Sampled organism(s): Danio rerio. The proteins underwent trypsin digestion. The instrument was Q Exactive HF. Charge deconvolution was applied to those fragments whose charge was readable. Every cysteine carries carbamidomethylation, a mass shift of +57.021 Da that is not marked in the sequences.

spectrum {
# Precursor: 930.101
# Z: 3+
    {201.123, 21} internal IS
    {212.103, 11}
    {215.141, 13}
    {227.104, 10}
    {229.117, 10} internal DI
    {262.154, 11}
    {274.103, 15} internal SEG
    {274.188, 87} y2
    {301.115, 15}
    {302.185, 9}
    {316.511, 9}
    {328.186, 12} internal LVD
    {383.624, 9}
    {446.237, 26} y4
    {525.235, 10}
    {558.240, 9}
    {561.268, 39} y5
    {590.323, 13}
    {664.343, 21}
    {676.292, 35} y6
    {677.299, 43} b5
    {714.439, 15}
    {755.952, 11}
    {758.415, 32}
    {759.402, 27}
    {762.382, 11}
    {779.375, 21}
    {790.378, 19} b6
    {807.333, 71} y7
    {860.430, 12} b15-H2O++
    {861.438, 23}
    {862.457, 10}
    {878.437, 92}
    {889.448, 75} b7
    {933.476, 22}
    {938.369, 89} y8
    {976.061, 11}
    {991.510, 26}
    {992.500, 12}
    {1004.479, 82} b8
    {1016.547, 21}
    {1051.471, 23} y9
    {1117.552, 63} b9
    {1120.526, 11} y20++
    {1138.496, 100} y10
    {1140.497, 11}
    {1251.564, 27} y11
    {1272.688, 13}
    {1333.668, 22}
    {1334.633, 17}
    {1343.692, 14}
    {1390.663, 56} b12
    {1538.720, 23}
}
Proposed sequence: RNDYQLVDISEGFLSLMMDN[+0.9840]GDVR
Conf.: 99%
PTMs: deamidation on N20; Calculated mass: 2787.2844 Da; Bonds covered: 16 of 23; Species: Danio rerio